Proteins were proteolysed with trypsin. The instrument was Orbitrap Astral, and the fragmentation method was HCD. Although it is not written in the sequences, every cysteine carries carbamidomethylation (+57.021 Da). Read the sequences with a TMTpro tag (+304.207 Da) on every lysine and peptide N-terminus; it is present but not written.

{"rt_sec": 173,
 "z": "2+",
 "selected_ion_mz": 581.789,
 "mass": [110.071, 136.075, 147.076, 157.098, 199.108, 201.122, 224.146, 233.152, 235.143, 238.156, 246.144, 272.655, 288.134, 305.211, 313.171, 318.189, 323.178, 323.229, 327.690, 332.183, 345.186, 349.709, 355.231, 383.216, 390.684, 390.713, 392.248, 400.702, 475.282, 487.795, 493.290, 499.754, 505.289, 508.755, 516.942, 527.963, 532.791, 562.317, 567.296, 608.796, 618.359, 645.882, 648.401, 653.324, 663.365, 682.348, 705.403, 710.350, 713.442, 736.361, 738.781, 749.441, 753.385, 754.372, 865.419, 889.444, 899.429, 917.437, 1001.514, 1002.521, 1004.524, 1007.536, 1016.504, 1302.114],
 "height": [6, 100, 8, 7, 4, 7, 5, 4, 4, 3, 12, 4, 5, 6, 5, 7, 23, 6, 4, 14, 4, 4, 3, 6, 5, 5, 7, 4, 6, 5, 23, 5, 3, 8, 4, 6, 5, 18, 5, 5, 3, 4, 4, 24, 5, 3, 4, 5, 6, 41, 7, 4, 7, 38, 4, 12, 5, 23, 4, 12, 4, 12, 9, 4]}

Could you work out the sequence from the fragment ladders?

With m/z 581.789 and charge 2+, the precursor has a neutral mass of 1161.563 Da.

The b series goes from the N-terminus, and its starting value is a proton (1.007):
b1 392.248: +391.241 = S with the terminal +304.21
b2 493.290: +101.042 = T
b3 653.324: +160.034 = C(+57.02)
b4 754.372: +101.048 = T
b5 917.437: +163.065 = Y
b6 1016.504: +99.067 = V
Last b ion to MH+ minus water: 128.06 = tentatively Q, or A + G, order unknown

From these steps alone: STCTYV<128.06>.

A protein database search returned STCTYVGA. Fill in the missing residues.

GA weighs 128.059, for the gap of 128.06.
Calculated mass 1161.566 Da; observed 1161.563 Da.

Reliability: very high
Peak identities: immonium Y (136.075) | b4-H2O (736.361) | b4 (754.372) | b3 (653.324) | b5 (917.437) | b2 (493.290) | y3 (246.144) | a5 (889.444) | b6 (1016.504) | y2 (147.076) | internal VG (157.098) | b1 (392.248) | b2-H2O (475.282) | whole tag (305.211) | b5-H2O (899.429)